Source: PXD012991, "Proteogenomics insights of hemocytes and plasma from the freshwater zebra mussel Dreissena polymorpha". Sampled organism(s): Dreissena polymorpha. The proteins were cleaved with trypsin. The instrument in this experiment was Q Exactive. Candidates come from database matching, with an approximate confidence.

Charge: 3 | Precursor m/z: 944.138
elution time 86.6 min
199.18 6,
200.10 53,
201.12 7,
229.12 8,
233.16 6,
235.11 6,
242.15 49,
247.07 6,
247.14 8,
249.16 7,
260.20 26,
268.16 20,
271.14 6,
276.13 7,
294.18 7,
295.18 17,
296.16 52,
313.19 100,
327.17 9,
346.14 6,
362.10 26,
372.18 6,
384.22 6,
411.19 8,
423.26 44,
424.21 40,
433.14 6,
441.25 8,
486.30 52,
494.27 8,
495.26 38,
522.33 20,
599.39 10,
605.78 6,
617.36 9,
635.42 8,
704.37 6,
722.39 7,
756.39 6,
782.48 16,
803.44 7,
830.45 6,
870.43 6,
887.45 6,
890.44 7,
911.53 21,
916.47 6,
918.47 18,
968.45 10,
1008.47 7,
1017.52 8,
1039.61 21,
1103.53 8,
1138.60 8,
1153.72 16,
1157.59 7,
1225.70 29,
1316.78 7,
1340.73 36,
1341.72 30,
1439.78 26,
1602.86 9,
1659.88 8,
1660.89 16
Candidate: QALQAIDMDANGYVDWKEFLVYLK 99%
Calculated monoisotopic mass: 2829.4048 Da
Explained intensity: 69%
Bond coverage: 16 of 23
Order not shown by the fragments: Q1-A2, A5-I6, D7-N11, L23-K24
Fragment ions: y2 (260.20) | y3 (423.26) | y4 (522.33) | y5 (635.42) | y6 (782.48) | y7 (911.53) | y8 (1039.61) | y9 (1225.70) | y10 (1340.73) | y11 (1439.78) | y12 (1602.86) | y13 (1659.88) | y13^2 (830.45) | y18^2 (1103.53) | b2 (200.10) | b3 (313.19) | b4 (441.25) | b3-H2O (295.18) | b3-NH3 (296.16) | b4-NH3 (424.21) | b5-H2O (494.27) | b5-NH3 (495.26) | b7-H2O (722.39) | b9-H2O (968.45) | ID-CO internal (201.12) | ID internal (229.12) | LQ internal (242.15) | DM internal (247.07) | DMD internal (362.10) | ALQA internal (384.22) | DMDA internal (433.14) | y13 isotope (1660.89)